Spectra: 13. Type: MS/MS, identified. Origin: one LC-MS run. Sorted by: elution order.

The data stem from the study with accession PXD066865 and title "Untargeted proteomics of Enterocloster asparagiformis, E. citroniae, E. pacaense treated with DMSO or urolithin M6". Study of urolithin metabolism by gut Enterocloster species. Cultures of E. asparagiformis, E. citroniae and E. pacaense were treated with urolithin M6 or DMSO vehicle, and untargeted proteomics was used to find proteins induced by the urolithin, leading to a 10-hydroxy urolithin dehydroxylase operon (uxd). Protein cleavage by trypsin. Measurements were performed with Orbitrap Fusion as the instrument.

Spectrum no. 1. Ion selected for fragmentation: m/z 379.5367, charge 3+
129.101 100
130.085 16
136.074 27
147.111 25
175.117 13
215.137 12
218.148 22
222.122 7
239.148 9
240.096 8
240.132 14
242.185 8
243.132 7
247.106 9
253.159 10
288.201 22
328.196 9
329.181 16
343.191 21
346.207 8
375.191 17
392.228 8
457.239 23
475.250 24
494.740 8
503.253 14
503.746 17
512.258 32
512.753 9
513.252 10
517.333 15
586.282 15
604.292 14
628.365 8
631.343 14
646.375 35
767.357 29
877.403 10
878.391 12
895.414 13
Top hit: IKQYEEQAK (very high, 99%)
Modified residues: none
Organism: Enterocloster citroniae
Observed mass: 1135.588 Da
Order taken from the database: none
Fragment ions: y1-H2O (129.101); y1-NH3 (130.085); Y immonium (136.074); y1 (147.111); y2 (218.148); b2 (242.185); y3-H2O (328.196); y3-NH3 (329.181); y3 (346.207); y4-H2O (457.239); y4 (475.250); y8-H2O^2 (503.253); y8-NH3^2 (503.746); y8^2 (512.258); y5-H2O (586.282); y5 (604.292); y6 (767.357); y7-H2O (877.403); y7-NH3 (878.391); y7 (895.414)

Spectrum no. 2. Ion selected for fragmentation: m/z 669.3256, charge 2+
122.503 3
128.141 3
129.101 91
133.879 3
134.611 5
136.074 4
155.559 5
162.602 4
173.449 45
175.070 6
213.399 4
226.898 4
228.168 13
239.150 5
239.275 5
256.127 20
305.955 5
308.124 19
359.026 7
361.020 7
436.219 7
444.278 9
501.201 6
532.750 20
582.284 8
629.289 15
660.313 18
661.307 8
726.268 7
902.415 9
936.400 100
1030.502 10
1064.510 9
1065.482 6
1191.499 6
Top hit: SSVKPIC[+58.0055]EKC[+58.0055]K (high, 90%)
Organism: Enterocloster citroniae
Observed mass: 1336.637 Da
Fragment ions: y1-H2O (129.101); b2 (175.070); int. VK (228.168); b3-H2O (256.127); y2 (308.124); y3 (436.219); y8^2 (532.750); y9^2 (582.284); int. PIC[+58.0055]EK (629.289); parent-H2O^2 (660.313); y5 (726.268); b8 (902.415); y7 (936.400); b9 (1030.502); y8 (1064.510)

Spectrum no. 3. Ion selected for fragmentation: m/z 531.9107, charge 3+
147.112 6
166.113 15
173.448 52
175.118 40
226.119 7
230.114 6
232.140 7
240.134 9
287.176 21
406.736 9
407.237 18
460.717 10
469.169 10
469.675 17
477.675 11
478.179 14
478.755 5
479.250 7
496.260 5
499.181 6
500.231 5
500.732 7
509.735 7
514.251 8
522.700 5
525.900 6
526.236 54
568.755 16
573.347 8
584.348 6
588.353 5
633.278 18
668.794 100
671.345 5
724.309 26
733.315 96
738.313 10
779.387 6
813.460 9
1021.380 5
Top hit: KEAESEC[+58.0055]ADIERR (high, 90%)
Organism: Enterocloster hominis
Observed mass: 1592.710 Da
Fragment ions: y2^2 (166.113); y1 (175.118); b2-H2O (240.134); y4^2 (287.176); y7^2 (460.717); parent-NH3^3 (526.236); y9^2 (568.755); y4 (573.347); y10^2 (633.278); y11^2 (668.794); y5-NH3 (671.345); y12-H2O^2 (724.309); y12^2 (733.315); b9 (1021.380)

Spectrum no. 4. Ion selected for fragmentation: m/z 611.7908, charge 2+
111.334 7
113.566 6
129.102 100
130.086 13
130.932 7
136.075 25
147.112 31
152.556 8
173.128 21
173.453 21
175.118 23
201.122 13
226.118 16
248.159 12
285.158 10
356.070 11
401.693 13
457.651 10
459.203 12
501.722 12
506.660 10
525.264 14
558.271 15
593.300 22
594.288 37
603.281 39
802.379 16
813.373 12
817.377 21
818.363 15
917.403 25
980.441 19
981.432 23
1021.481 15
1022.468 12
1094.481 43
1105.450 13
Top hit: KNYYENYTK (very high, 99%)
Modified residues: none
Observed mass: 1221.567 Da
Order taken from the database: Y4-E5, N6-Y7
Fragment ions: y1-H2O (129.102); y1-NH3 (130.086); Y immonium (136.075); y1 (147.112); b2-NH3 (226.118); y2 (248.159); y4 (525.264); parent-NH3^2 (603.281); y6 (817.377); y7 (980.441); y8 (1094.481)

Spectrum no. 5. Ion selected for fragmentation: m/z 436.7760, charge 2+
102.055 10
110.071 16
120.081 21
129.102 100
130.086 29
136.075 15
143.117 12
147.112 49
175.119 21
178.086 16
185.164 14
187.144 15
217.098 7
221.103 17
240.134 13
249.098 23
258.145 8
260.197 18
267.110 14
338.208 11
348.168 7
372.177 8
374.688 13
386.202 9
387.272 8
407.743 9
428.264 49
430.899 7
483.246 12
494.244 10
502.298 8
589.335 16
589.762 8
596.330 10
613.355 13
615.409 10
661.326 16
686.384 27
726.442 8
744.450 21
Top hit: KEELILK (very high, 98%)
Modified residues: none
Observed mass: 871.537 Da
Order taken from the database: E3-I5
Fragment ions: E immonium (102.055); y1-H2O (129.102); y1-NH3 (130.086); y1 (147.112); b2-H2O (240.134); b2 (258.145); y2 (260.197); int. EEL (372.177); parent-NH3^2 (428.264); b4-NH3 (483.246); b5-NH3 (596.330); b5 (613.355); y5 (615.409); b6 (726.442); y6 (744.450)
Probably mixed in: EHVEKPSDVLR, 3+, precursor 436.90. Ions: y1 (175.119); b2 (267.110); y3 (387.272); y4 (502.298); y5 (589.335); y6 (686.384)

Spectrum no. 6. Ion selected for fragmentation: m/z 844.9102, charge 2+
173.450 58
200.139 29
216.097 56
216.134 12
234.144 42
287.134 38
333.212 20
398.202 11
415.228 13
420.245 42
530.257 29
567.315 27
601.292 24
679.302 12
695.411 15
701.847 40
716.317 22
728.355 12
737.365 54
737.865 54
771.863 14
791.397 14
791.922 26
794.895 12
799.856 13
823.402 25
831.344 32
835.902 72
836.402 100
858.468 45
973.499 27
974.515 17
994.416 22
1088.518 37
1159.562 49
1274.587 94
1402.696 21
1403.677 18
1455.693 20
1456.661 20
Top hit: TNAKDADDYKFSVSK (very high, 99%)
Modified residues: none
Organism: [Clostridium] asparagiforme
Observed mass: 1687.806 Da
Order taken from the database: T1-N2
Fragment ions: int. AK (200.139); b2 (216.097); y2-H2O (216.134); y2 (234.144); b3 (287.134); y3 (333.212); b4-NH3 (398.202); b4 (415.228); y4 (420.245); b5 (530.257); y5 (567.315); b6 (601.292); y6 (695.411); y12^2 (701.847); b7 (716.317); b13^2 (728.355); y13^2 (737.365); y13^2+i (737.865); b14^2 (771.863); b8 (831.344); parent-H2O^2 (835.902); parent-NH3^2 (836.402); y7 (858.468); y8 (973.499); b9 (994.416); y9 (1088.518); y10 (1159.562); y11 (1274.587); y12 (1402.696); b13 (1455.693)

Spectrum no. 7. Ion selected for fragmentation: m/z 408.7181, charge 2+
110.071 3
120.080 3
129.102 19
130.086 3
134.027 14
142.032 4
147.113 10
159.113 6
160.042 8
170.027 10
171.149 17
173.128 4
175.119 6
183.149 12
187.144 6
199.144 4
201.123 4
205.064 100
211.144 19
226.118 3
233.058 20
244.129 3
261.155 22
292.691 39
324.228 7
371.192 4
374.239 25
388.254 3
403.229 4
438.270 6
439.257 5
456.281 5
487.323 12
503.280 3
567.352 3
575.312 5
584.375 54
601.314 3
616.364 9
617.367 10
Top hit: AC[+58.0055]PLLNK (high, 90%)
Observed mass: 815.422 Da
Fragment ions: y1-H2O (129.102); y1-NH3 (130.086); y1 (147.113); int. PL-CO (183.149); a2 (205.064); int. PL (211.144); b2 (233.058); y2-NH3 (244.129); y2 (261.155); y5^2 (292.691); int. PLL (324.228); y3 (374.239); int. PLLN (438.270); y4 (487.323); y5-NH3 (567.352); y5 (584.375)

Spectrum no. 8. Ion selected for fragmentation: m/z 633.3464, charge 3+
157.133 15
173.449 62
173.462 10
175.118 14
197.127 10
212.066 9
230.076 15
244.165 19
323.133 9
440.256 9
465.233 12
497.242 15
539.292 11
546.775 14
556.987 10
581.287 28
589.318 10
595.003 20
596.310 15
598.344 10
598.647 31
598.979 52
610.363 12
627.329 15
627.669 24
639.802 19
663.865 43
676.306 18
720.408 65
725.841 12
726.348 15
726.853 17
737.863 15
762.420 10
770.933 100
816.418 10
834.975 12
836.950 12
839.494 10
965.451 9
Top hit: DNKTLGQFRLDGIPPAR (high, 90%)
Modified residues: none
Observed mass: 1897.017 Da
Order taken from the database: G6-D11, G12-I13, P14-A16
Fragment ions: y1 (175.118); b2-H2O (212.066); b2 (230.076); y4 (440.256); y15^3 (556.987); y16^3 (595.003); y6 (610.363); parent-NH3^3 (627.669); y12^2 (663.865); y13^2 (720.408); y14-NH3^2 (762.420); y14^2 (770.933); y15^2 (834.975)

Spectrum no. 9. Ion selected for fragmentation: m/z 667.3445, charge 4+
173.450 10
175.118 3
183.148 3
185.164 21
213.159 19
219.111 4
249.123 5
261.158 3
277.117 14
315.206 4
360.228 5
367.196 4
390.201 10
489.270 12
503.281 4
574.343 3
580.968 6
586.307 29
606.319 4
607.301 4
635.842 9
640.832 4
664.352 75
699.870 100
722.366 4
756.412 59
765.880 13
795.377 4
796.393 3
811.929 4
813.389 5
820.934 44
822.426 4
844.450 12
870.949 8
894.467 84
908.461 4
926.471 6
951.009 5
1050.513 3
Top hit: AFNHLETLPLSYIDAHPSGDIISR (high, 90%)
Modified residues: none
Organism: Enterocloster hominis
Observed mass: 2665.349 Da
Order taken from the database: A1-F2, N3-T7, I13-H16, P17-S23
Fragment ions: y1 (175.118); b2 (219.111); y16^3 (580.968); y12^2 (640.832); y13^2 (722.366); y14^2 (765.880); b7-H2O (795.377); b7 (813.389); y15^2 (822.426); y8 (844.450); y16^2 (870.949); b8-H2O (908.461); b8 (926.471)

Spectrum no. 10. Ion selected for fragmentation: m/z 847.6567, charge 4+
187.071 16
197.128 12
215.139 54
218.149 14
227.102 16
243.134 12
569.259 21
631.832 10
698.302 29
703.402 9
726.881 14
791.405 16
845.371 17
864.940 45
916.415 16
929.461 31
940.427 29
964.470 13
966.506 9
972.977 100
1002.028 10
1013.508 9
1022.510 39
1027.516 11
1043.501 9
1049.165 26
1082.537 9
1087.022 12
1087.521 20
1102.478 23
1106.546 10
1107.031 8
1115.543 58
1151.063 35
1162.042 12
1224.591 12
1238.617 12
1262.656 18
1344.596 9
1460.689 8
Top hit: EIPELNDEFAGEVSEFETLDEYKKDIEAK (very high, 99%)
Modified residues: none
Organism: [Clostridium] asparagiforme
Observed mass: 3386.598 Da
Order taken from the database: E1-I2, P3-E8, T18-L19, D20-K23, K24-E27, A28-K29
Fragment ions: int. GE (187.071); a2 (215.139); y2 (218.149); int. PE (227.102); b2 (243.134); int. PELND (569.259); int. PELNDE (698.302); y6 (703.402); y12^2 (726.881); y13^2 (791.405); y14^2 (864.940); y15^2 (929.461); b8 (940.427); y16-NH3^2 (964.470); y16^2 (972.977); y17-H2O^2 (1013.508); y17^2 (1022.510); y27^3 (1049.165); y18^2 (1087.022); y18^2+i (1087.521); y19-H2O^2 (1106.546); y19-NH3^2 (1107.031); y19^2 (1115.543); y20^2 (1151.063); y21^2 (1224.591); y10 (1238.617); b12 (1344.596)

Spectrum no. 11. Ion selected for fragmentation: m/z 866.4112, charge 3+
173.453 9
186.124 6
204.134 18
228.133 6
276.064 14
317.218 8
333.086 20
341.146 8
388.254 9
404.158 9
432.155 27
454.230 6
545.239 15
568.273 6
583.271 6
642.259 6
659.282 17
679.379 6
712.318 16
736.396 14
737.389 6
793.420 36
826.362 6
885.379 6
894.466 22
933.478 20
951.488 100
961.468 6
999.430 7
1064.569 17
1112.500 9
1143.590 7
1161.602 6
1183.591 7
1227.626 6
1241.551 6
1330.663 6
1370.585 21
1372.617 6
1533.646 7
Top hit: NC[+58.0055]GVINPENIEEYIGTGGYQALGK (high, 90%)
Observed mass: 2596.212 Da
Fragment ions: y2-H2O (186.124); y2 (204.134); int. IN (228.133); b2 (276.064); y3 (317.218); b3 (333.086); int. NPE (341.146); y4 (388.254); a4 (404.158); b4 (432.155); int. INPE (454.230); b5 (545.239); int. PENIE (583.271); b6-NH3 (642.259); b6 (659.282); y6 (679.379); int. PENIEE (712.318); y7 (736.396); y8 (793.420); b8 (885.379); y9 (894.466); y10-H2O (933.478); y10 (951.488); y18-NH3^2 (961.468); b9 (999.430); y11 (1064.569); b10 (1112.500); y12 (1227.626); b11 (1241.551); b12 (1370.585); b13 (1533.646)

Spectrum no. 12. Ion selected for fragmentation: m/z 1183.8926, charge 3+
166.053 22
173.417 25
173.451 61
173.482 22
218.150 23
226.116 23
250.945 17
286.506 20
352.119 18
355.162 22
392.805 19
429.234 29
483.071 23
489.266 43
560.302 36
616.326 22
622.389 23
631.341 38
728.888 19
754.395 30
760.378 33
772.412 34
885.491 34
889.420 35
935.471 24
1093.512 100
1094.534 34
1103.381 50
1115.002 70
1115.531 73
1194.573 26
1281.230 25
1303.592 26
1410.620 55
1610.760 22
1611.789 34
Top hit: IDSLLTEIYSGEPQETYSLDTTGFEEAAAAEAK (high, 90%)
Modified residues: none
Organism: [Clostridium] asparagiforme
Observed mass: 3548.656 Da
Order taken from the database: I1-L4, L5-E7, Y9-E12, P13-Y17, S18-L19, D20-T21, G23-F24, A29-E31, A32-K33
Fragment ions: y2 (218.150); int. PQ (226.116); int. EPQ (355.162); b4 (429.234); y5 (489.266); y6 (560.302); y7 (631.341); b7-H2O (754.395); y8 (760.378); b7 (772.412); b8 (885.491); y9 (889.420); y11 (1093.512); y21^2 (1115.002); y12 (1194.573); y14 (1410.620); y16 (1610.760)

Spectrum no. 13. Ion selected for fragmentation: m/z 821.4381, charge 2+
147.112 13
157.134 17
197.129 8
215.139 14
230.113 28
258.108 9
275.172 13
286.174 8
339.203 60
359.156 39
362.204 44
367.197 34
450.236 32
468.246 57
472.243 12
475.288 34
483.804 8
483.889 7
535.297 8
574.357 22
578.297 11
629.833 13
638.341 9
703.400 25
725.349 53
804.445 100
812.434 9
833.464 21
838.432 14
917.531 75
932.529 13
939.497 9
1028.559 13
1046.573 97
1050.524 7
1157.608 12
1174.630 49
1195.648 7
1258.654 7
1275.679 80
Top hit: [-17.0265]-QAAITQEITEVISGAK (very high, 99%)
Modified residues: cyclisation to pyroglutamate on the N-terminus
Observed mass: 1640.862 Da
Order taken from the database: Q1-I4, G14-A15
Fragment ions: y1 (147.112); int. IT-H2O (197.129); int. IT (215.139); int. TQ (230.113); int. QE (258.108); y3 (275.172); int. AIT (286.174); a4 (339.203); int. TQE (359.156); y4 (362.204); b4 (367.197); b5-H2O (450.236); b5 (468.246); int. ITQE (472.243); y5 (475.288); y6 (574.357); b6-H2O (578.297); y12-NH3^2 (629.833); y12^2 (638.341); y7 (703.400); b7 (725.349); y8 (804.445); parent-H2O^2 (812.434); b8 (838.432); y9 (917.531); y10-H2O (1028.559); y10 (1046.573); y11-NH3 (1157.608); y11 (1174.630); y12-NH3 (1258.654); y12 (1275.679)